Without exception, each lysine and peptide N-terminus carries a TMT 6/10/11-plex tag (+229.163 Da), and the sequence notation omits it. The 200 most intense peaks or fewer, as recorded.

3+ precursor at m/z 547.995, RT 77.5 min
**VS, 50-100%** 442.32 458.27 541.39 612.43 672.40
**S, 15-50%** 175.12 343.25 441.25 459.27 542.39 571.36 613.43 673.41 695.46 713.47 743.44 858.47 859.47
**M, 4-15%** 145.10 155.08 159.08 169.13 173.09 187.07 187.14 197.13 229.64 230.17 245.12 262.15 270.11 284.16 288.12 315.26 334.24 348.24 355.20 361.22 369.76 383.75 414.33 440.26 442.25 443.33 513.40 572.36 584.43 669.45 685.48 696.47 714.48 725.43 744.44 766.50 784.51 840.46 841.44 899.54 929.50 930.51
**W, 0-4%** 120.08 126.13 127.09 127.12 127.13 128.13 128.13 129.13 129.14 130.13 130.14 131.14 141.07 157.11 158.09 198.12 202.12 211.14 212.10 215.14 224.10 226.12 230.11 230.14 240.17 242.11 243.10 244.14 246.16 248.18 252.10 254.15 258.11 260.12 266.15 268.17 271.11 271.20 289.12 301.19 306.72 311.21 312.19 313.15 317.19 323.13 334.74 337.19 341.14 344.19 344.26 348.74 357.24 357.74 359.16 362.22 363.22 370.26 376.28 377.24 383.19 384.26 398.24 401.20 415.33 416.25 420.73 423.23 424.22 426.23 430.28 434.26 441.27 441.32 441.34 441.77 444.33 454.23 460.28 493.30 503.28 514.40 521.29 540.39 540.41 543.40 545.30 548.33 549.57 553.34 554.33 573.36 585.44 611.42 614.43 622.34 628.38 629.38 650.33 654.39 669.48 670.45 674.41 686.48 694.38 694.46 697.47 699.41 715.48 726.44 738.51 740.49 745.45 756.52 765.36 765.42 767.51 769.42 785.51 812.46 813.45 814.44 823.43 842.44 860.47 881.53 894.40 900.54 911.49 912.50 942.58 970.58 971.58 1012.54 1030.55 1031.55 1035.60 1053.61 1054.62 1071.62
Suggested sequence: LVVATADATLPVSR (confident)
Chemical formula: C70[13C]4H129N18[15N]O22
Monoisotopic mass: 1640.9664 Da
Matched intensity: 87%
Bond coverage: 13 of 13
Residues the ladder does not order: none
Fragment matches: 458.27 y4, 541.39 b3, 612.43 b4, 442.32 b2, 672.40 y6, 858.47 y8, 695.46 b5-H2O, 713.47 b5, 743.44 y7, 343.25 b1, 571.36 y5, 441.25 y4-NH3, 542.39 b3 13C, 613.43 b4 13C, 859.47 y8 13C, 673.41 y6 13C, 459.27 y4 13C, 175.12 y1, 696.47 b5-H2O 13C, 443.33 b2 13C, 929.50 y9, 230.17 whole tag, 229.64 y4++, 270.11 TAD-H2O internal, 288.12 TAD internal, 744.44 y7 13C, 714.48 b5 13C, 899.54 b7, 169.13 PV-CO internal, 159.08 AD-CO internal, 784.51 b6, 766.50 b6-H2O, 187.14 TL-CO internal, 187.07 AD internal, 155.08 AT-H2O internal, 840.46 y8-H2O, 245.12 y2-NH3, 197.13 PV internal, 173.09 AT internal, 414.33 a2, 145.10 AT-CO internal, 315.26 a1, 262.15 y2, 513.40 a3, 361.22 y3, 572.36 y5 13C, 725.43 y7-H2O, 930.51 y9 13C, 685.48 a5, 584.43 a4, 841.44 y8-NH3, 284.16 PVS internal, 440.26 y4-H2O, 900.54 b7 13C, 1053.61 b9-H2O, 911.49 y9-H2O, 785.51 b6 13C, 767.51 b6-H2O 13C, 344.26 b1 13C, 860.47 y8 13C2, 970.58 b8, 131.14 reporter ion, 158.09 y1-NH3, 127.13 reporter ion, 128.13 reporter ion, 129.13 reporter ion, 128.13 reporter ion, 674.41 y6 13C2, 129.14 reporter ion, 359.16 ATAD internal, 130.13 reporter ion, 130.14 reporter ion, 230.14 y4++ 13C, 654.39 y6-H2O, 215.14 TL internal, 614.43 b4 13C2, 127.12 reporter ion, 126.13 reporter ion, 554.33 y5-NH3, 842.44 y8-NH3 13C, 726.44 y7-H2O 13C, 1054.62 b9-H2O 13C, 344.19 y3-NH3, 543.40 b3 13C2, 1030.55 y10, 697.47 b5-H2O 13C2, 756.52 a6, 745.45 y7 13C2, 258.11 ADA internal, 1071.62 b9, 715.48 b5 13C2, 211.14 LP internal, 912.50 y9-H2O 13C, 971.58 b8 13C, 686.48 a5 13C, 553.34 y5-H2O, 514.40 a3 13C, 460.28 y4 13C2, 415.33 a2 13C, 444.33 b2 13C2, 1012.54 y10-H2O, 289.12 TAD internal 13C, 420.73 y8-H2O++, 271.11 TAD-H2O internal 13C, 881.53 b7-H2O, 362.22 y3 13C, 1031.55 y10 13C, 157.11 y1-H2O, 573.36 y5 13C2, 244.14 y2-H2O, 585.44 a4 13C, 312.19 TLP internal, 942.58 a8, 363.22 y7-H2O++, 266.15 PVS-H2O internal, 401.20 DATL internal

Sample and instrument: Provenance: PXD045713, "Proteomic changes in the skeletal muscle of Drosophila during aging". organism=Drosophila melanogaster. Sample conditions: run type: fraction series; strain: w1118; material: thorax (skeletal muscle), male; mixed conditions: age 1 week and 8 weeks; fraction: 1. Protease for the digest: trypsin. Recorded with HCD fragmentation (instrument: Orbitrap Fusion).